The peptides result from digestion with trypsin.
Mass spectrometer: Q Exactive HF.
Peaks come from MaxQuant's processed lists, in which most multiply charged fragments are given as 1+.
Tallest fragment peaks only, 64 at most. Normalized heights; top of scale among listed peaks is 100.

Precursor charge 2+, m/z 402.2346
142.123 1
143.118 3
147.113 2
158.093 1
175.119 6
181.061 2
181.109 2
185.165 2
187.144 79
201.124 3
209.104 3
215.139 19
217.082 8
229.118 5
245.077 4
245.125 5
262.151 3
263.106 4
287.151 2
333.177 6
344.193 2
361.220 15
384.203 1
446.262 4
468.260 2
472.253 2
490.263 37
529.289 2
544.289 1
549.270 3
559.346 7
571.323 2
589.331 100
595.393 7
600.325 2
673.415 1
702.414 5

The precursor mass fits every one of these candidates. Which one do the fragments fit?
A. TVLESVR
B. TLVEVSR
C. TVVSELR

TLVEVSR, labeled B. For the b and y ions, the match counts are 5 for A, 7 for B and 3 for C.

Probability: 99%
Peaks accounted for:
y1-NH3: 158.093
y1: 175.119
a2: 187.144
int(VE-CO): 201.124
b2: 215.139
int(VE): 229.118
y2-NH3: 245.125
y2: 262.151
y3-NH3: 344.193
y3: 361.220
y4-H2O: 472.253
y4: 490.263
y5-H2O: 571.323
y5: 589.331
y6: 702.414